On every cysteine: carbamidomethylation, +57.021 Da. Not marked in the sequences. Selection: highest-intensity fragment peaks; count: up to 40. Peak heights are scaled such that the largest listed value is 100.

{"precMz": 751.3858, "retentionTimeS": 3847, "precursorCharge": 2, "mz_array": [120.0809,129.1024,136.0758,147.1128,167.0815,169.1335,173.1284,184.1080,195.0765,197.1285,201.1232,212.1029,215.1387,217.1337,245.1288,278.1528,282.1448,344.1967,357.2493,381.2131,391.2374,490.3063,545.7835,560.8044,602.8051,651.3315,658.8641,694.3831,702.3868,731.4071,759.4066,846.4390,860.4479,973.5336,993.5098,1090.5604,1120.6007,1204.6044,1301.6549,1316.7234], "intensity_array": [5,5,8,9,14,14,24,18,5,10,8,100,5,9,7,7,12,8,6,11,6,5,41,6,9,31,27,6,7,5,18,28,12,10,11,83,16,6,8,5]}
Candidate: SIPNPFSGPDVLMK [fairly high]
Mods: none
Elemental formula: C68H108N16O20S
Calculated monoisotopic mass: 1500.7647 Da
Matched intensity: 71%
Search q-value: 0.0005
From protein: Stress-induced-phosphoprotein 1 (PSYICH_LOCUS12212, A0A9P0D9B6)
Protein's organism: Psylliodes chrysocephalus
Peak identities:
- 212.10: int(PN)
- 1090.56: y10
- 545.78: y10(2+)
- 651.33: y12(2+)
- 846.44: y8
- 173.13: a2
- 184.11: int(PN-CO)
- 759.41: y7
- 993.51: y9
- 147.11: y1
- 217.13: int(PF-CO)
- 602.81: y11(2+)
- 1301.65: y12
- 201.12: b2
- 702.39: y6
- 245.13: int(PF)
- 278.15: y2
- 1204.60: y11
- 391.24: y3
- 120.08: immonium F
- 490.31: y4
- 129.10: y1-H2O

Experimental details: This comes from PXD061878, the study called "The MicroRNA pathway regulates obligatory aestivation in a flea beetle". Sample from Psylliodes chrysocephalus. Sample details: material: whole body, adult females (pool of 4). Digest: trypsin. The instrument in this experiment was Q Exactive; ions were fragmented by HCD.